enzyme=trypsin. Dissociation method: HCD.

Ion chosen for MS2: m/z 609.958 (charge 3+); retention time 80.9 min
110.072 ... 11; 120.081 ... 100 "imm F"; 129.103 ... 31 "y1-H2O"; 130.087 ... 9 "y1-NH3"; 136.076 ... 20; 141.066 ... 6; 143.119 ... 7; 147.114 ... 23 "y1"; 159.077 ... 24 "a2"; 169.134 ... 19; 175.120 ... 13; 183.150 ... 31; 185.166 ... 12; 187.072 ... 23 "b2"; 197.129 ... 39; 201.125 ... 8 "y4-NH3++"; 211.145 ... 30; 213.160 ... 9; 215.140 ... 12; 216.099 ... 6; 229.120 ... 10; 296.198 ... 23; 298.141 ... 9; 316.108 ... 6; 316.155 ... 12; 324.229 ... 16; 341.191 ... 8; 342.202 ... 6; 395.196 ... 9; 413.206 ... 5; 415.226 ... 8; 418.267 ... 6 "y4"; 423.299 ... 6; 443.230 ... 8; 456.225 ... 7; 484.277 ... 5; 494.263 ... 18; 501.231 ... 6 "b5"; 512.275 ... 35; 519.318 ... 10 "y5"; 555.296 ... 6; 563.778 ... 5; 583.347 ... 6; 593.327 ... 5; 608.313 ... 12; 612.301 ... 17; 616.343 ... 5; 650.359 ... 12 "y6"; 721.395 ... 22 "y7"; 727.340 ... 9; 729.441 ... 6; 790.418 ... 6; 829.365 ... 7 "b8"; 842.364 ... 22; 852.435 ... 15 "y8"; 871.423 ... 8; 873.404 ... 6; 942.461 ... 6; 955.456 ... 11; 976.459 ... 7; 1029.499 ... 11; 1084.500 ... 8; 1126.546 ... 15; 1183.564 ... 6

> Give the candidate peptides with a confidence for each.
DATNVEQAFMAMTSAIK, 0.99

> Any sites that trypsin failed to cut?
No.

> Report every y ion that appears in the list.
y1, y4, y5, y6, y7 and y8.